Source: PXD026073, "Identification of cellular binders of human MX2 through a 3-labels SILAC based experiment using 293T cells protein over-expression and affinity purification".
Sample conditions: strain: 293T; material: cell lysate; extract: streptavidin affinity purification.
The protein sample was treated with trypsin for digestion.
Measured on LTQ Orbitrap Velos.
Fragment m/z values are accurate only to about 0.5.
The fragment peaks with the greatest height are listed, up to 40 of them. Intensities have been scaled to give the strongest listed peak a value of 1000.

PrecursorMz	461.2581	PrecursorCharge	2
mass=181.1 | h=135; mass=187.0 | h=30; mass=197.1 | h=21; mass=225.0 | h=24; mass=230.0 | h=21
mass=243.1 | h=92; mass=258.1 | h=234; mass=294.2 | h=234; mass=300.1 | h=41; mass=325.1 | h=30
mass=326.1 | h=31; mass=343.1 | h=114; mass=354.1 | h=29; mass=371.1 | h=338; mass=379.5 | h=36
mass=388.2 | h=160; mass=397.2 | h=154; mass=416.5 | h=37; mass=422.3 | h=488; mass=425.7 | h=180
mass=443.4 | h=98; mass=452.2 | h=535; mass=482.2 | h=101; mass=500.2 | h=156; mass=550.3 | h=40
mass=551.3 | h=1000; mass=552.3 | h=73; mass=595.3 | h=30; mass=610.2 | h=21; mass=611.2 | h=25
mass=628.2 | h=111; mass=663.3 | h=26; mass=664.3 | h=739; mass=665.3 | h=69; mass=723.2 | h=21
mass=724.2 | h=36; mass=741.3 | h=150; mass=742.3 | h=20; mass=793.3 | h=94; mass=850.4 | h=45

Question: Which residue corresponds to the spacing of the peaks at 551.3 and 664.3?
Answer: The peaks are 113.0 apart, matching leucine or isoleucine (L/I) with residue mass 113.1.

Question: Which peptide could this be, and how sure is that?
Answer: EQLEAGIR[Label:13C(6)] - 98%

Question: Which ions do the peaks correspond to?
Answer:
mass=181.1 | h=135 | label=y1; mass=187.0 | h=30 | label=?; mass=197.1 | h=21 | label=?; mass=225.0 | h=24 | label=?; mass=230.0 | h=21 | label=a2
mass=243.1 | h=92 | label=?; mass=258.1 | h=234 | label=b2; mass=294.2 | h=234 | label=y2; mass=300.1 | h=41 | label=?; mass=325.1 | h=30 | label=?
mass=326.1 | h=31 | label=?; mass=343.1 | h=114 | label=a3; mass=354.1 | h=29 | label=b3-NH3; mass=371.1 | h=338 | label=b3; mass=379.5 | h=36 | label=?
mass=388.2 | h=160 | label=?; mass=397.2 | h=154 | label=y7 2+; mass=416.5 | h=37 | label=?; mass=422.3 | h=488 | label=y4; mass=425.7 | h=180 | label=?
mass=443.4 | h=98 | label=?; mass=452.2 | h=535 | label=prec-H2O 2+; mass=482.2 | h=101 | label=b4-H2O; mass=500.2 | h=156 | label=b4; mass=550.3 | h=40 | label=?
mass=551.3 | h=1000 | label=y5; mass=552.3 | h=73 | label=y5 M+1; mass=595.3 | h=30 | label=?; mass=610.2 | h=21 | label=b6-H2O; mass=611.2 | h=25 | label=b6-NH3
mass=628.2 | h=111 | label=b6; mass=663.3 | h=26 | label=?; mass=664.3 | h=739 | label=y6; mass=665.3 | h=69 | label=y6 M+1; mass=723.2 | h=21 | label=b7-H2O
mass=724.2 | h=36 | label=b7-NH3; mass=741.3 | h=150 | label=b7; mass=742.3 | h=20 | label=b7 M+1; mass=793.3 | h=94 | label=?; mass=850.4 | h=45 | label=?

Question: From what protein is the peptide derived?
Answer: PI-PLC X domain-containing protein 2 (PLCXD2, Q0VAA5), residues 104 to 111.

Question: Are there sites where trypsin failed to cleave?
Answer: Zero.

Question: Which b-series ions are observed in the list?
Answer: b2, b3, b4, b6 and b7.